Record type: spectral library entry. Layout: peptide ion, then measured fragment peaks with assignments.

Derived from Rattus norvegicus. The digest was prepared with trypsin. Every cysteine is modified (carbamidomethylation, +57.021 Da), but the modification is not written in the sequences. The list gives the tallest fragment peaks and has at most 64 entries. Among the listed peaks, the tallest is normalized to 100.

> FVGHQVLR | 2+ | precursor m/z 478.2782
101.071 2 imm. Q
110.072 8 imm. H
112.076 1
120.081 11 imm. F
129.102 100
132.081 4
134.096 1
156.113 1
175.119 14 y(1)
203.155 4
219.149 3 a(2)
221.103 2
223.155 2
231.149 10
247.144 1 b(2)
248.115 1
249.098 4
251.150 2
259.144 5
266.125 1
271.177 2 y(2)-NH3
276.171 21 a(3)
288.203 6 y(2)
304.165 6 b(3)
365.193 5 int HQV
379.209 1
406.232 1
408.235 5
425.262 7
512.263 1
518.283 1
535.310 2
536.293 3
553.320 13
635.362 2 y(5)-NH3
652.389 29 y(5)
782.431 3
799.457 22
Match probability: 0.95

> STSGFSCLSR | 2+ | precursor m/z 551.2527
107.967 37
116.071 60
120.081 53 imm. F
129.103 19
143.082 52
158.964 35
161.092 39 a(2)
171.076 37 b(2)-H2O
175.119 27 y(1)
179.038 100
189.087 28 b(2)
211.010 64
239.095 23
324.944 39
343.076 45
375.153 20
622.298 36 y(5)
769.364 24 y(6)
826.388 32 y(7)
913.418 52 y(8)
Match probability: 0.99

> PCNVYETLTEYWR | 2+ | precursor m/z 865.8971
110.072 29
115.087 62
120.081 43
133.086 32
136.076 19 imm. Y
141.054 35
153.055 31
175.119 50 y(1)
185.081 43
230.096 48 a(2)
258.091 100 b(2)
275.080 45 int CN
281.124 34
307.993 30
372.133 84 b(3)
968.479 35 y(7)
1097.525 29 y(8)
1098.527 30 y(8) isotope
1260.586 70 y(9)
Match probability: 0.99

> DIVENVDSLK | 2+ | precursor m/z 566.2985
120.081 11
129.102 10 y(1)-H2O
130.086 7 y(1)-NH3
133.086 7
136.076 8
147.113 8 y(1)
156.102 11
158.964 24
171.149 4
201.124 100 a(2)
229.119 26 b(2)
235.108 32
263.103 47
347.229 7 y(3)
362.171 11
434.858 15
445.111 7
452.869 8
462.255 6 y(4)
675.367 9 y(6)
804.408 9 y(7)
903.477 10 y(8)
Match probability: 0.99